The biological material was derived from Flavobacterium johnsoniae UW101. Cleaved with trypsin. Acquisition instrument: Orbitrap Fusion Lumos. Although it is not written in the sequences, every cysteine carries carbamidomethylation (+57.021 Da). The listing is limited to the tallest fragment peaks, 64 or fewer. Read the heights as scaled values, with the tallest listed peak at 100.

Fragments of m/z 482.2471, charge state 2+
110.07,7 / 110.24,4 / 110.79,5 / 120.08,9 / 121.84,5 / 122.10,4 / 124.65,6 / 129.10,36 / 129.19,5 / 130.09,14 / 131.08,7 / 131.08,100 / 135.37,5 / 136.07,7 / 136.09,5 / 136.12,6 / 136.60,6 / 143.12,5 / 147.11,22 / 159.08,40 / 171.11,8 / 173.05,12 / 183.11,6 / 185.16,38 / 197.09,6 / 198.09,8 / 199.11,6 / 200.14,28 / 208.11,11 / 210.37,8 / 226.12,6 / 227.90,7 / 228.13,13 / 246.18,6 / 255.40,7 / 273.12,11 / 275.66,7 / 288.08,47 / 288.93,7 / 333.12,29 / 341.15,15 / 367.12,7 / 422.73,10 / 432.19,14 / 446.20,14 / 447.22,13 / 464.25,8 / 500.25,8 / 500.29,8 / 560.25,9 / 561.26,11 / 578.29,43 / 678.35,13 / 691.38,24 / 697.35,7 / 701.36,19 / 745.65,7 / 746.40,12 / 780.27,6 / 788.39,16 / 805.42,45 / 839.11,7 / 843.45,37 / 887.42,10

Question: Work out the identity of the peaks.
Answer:
  147.11 y1
  246.18 y2
  464.25 y3
  578.29 y4
  691.38 y5
  805.42 y6
  159.08 b2
  273.12 b3
  500.25 b5
  129.10 y1-H2O
  130.09 y1-NH3
  447.22 y3-NH3
  561.26 y4-NH3
  788.39 y6-NH3
  131.08 a2
  432.19 internal NW[Dioxidation]V
  446.20 internal INW[Dioxidation]
  560.25 internal NINW[Dioxidation]

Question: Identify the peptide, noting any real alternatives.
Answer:
1. SANINW[Dioxidation]VK | 90%

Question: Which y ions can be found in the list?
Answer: y1, y2, y3, y4, y5 and y6.

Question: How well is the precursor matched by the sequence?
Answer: Computed m/z 482.2483, giving -2.6 ppm error.

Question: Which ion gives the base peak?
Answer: Ion a2 is the peak at m/z 131.08: the first 2 residues (SA), charge 1+, minus CO.

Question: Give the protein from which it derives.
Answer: Carboxypeptidase-like regulatory domain-containing protein (Fjoh_1476, A5FJW3), residues 323 to 330.